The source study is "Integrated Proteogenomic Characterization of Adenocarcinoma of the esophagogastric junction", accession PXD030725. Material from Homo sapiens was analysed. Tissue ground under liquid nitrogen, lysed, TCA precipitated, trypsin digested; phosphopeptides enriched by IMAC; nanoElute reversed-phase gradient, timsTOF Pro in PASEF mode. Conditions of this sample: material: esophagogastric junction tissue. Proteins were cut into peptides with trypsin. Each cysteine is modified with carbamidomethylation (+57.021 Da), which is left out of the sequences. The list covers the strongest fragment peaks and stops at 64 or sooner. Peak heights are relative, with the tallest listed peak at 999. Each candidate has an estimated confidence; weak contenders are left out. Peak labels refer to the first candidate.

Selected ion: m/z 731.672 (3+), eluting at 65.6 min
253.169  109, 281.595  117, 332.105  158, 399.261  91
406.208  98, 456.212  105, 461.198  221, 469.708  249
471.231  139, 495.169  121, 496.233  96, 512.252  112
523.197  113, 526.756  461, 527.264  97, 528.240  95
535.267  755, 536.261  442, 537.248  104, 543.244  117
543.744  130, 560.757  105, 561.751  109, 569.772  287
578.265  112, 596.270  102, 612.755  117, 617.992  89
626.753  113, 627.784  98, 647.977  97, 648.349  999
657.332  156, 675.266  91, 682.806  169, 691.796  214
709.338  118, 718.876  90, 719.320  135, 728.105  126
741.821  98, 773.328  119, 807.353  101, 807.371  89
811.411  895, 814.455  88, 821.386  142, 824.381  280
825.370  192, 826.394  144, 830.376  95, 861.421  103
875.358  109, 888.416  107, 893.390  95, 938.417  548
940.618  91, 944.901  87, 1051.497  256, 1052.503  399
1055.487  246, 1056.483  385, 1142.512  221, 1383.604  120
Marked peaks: y4 535.267, y5 648.349, y6 811.411, y6^2 406.208, y8 1055.487, y8^2 528.240, y9 1142.512, b5 596.270, b6 709.338, b7 824.381, b8 938.417, b8^2 469.708, b9 1051.497, b10^2 569.772, b12^2 691.796, b13^2 773.328, b5-H2O 578.265, b8-NH3^2 461.198, b10-H2O^2 560.757, b12-H2O^2 682.806, b16-NH3^2 944.901, int. SDE 332.105, int. SDEY 495.169
Possible identities:
- ELHSELDNLSDEYLSCLR (prob. 99%)
Chemical formula: C92H145N25O35S
Intensity explained: 53%
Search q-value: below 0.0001
Protein: TRAF3-interacting JNK-activating modulator (TRAF3IP3, Q9Y228)
Protein positions: 486-503
Observed mass: 2191.994 Da
Residues the ladder does not order: E1-E5, D11-E12, S15-R18